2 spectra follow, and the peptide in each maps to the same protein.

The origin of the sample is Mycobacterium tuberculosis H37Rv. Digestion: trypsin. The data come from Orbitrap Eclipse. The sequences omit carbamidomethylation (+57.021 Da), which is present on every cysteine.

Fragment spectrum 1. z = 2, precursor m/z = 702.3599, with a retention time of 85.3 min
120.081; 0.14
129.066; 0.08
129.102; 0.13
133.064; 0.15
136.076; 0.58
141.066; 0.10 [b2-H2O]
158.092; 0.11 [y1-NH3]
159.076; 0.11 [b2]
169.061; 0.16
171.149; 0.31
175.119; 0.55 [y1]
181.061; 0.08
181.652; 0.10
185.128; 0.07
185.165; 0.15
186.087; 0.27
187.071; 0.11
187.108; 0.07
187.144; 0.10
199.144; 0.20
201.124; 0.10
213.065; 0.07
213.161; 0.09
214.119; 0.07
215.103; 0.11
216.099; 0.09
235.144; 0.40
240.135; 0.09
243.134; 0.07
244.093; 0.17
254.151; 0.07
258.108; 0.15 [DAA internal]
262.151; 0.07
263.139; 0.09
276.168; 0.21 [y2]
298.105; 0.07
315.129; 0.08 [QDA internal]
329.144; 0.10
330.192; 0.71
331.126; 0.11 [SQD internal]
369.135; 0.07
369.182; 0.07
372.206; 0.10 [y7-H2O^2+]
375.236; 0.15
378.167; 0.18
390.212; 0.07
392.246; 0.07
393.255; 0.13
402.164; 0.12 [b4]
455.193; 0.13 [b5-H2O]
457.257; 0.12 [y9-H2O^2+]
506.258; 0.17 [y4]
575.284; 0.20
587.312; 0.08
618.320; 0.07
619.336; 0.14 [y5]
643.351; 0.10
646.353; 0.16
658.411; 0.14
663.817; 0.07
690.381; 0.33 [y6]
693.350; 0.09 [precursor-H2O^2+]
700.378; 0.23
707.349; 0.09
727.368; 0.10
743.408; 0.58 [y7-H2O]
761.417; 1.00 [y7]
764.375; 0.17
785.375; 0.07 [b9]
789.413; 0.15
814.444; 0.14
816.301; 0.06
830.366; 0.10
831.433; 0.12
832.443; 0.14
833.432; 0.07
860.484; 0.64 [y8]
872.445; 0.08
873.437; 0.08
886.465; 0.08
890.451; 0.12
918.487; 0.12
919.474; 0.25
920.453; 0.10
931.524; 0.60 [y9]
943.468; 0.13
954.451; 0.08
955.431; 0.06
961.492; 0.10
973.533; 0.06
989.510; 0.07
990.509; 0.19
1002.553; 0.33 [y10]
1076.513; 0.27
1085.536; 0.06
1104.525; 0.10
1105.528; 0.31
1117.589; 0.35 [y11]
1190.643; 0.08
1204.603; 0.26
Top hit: ASQDAAVAALTETR, probability 99%

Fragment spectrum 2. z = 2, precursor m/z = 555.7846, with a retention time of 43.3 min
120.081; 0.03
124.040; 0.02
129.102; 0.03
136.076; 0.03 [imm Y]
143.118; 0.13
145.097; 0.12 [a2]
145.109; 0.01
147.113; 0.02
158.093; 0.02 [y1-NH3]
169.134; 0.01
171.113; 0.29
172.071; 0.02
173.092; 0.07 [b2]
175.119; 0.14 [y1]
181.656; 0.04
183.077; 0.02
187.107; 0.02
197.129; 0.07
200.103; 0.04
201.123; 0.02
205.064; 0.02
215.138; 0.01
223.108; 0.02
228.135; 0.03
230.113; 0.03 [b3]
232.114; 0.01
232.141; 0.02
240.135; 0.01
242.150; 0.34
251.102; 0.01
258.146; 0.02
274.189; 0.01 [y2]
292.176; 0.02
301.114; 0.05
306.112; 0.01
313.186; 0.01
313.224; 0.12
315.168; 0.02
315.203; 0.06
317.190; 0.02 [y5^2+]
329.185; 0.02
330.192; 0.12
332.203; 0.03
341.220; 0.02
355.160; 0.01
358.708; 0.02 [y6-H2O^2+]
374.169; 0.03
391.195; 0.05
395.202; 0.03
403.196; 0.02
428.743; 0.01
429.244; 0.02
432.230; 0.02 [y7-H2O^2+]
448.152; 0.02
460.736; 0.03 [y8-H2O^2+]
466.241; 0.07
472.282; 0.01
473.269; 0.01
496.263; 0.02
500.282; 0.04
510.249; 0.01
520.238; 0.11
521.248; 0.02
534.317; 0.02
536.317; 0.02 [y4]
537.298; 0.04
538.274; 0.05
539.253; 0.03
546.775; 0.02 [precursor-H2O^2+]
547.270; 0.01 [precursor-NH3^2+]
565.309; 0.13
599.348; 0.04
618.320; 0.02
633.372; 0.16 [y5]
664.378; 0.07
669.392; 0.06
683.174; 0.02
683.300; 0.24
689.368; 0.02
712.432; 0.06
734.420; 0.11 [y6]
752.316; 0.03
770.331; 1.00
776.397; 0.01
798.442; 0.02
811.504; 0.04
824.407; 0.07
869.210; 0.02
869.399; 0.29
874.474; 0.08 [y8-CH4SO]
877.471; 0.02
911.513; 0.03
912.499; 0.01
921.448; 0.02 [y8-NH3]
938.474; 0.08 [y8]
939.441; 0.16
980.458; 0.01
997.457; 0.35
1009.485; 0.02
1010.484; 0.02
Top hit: TAGM[Oxidation]TPYVVR, probability 99%
Probable second peptide in the scan: NGEVLVGQPAK (2+), giving y1 147.113, b2 172.071, b3 301.114, y3 315.203, y5 500.282, y6 599.348, y7 712.432, y8 811.504

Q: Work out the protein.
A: Peptidoglycan endopeptidase RipA (ripA, O53168).

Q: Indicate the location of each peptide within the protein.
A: ASQDAAVAALTETR (192-205), TAGMTPYVVR (459-468).

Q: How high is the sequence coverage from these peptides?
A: Residues covered: 24; residues in the protein: 472; coverage: 5%.